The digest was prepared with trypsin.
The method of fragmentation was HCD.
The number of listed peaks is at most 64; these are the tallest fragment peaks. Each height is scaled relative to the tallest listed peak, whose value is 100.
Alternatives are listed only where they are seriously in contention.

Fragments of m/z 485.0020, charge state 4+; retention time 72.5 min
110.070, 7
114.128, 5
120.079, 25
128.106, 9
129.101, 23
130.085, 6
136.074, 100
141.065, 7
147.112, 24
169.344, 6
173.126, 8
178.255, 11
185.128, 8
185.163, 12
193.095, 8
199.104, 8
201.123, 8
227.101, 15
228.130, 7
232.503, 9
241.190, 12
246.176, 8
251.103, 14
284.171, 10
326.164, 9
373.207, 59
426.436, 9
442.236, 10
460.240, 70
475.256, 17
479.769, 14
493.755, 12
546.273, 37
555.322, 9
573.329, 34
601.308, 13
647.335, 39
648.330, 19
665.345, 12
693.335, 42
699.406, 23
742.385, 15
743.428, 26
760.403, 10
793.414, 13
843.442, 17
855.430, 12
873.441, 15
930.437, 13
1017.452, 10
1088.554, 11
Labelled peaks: y1 = 147.112; y3 = 373.207; y4 = 460.240; y5 = 573.329; y7 = 793.414; b8 = 873.441; b9 2+ = 493.755; b12 2+ = 601.308; y1-H2O = 129.101; y1-NH3 = 130.085; y4-H2O = 442.236; y5-H2O = 555.322; b8-H2O = 855.430; internal IA = 185.128; internal LS = 201.123; internal PE = 227.101; imm. Y = 136.074
Peptide candidates:
- KGSKEDN(+0.98)LIASGYLSPEK (0.80)